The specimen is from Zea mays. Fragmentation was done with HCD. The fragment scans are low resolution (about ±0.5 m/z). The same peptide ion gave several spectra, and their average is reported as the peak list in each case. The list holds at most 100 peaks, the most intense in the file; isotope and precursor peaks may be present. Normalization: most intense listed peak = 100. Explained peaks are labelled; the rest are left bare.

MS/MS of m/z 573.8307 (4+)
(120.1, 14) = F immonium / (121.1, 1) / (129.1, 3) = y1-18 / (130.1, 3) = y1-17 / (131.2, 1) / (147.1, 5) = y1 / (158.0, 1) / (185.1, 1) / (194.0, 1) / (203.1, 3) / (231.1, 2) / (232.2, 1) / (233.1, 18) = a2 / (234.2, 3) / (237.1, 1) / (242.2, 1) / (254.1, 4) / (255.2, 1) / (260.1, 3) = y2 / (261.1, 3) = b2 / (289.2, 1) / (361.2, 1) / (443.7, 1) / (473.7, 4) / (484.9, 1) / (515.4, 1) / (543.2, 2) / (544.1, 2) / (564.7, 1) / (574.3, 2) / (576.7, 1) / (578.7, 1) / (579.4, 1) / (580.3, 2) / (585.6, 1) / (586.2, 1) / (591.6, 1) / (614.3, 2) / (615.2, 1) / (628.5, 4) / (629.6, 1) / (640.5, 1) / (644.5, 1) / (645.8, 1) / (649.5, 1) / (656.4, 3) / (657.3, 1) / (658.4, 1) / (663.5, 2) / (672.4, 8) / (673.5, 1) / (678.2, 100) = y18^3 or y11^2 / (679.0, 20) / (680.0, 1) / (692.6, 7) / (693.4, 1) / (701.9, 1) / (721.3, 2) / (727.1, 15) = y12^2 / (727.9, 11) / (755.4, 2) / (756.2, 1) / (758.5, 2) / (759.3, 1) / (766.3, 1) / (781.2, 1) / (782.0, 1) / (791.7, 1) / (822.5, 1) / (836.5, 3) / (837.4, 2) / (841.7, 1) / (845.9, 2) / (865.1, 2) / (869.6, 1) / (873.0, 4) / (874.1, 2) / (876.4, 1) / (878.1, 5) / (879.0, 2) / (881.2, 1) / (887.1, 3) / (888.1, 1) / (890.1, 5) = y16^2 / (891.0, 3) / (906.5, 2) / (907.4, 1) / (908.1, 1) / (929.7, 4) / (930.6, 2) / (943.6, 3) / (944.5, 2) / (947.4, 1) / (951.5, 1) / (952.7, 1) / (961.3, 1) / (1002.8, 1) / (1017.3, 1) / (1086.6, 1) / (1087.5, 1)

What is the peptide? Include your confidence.
IFPRPTAGPLRPIVQC(+57.02)QTLK - 99%

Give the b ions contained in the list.
b2.

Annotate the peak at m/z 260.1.
Identity of m/z 260.1: y2 - the last 2 residues (LK), charge 1+.

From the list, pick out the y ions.
y1, y2, y12 and y16.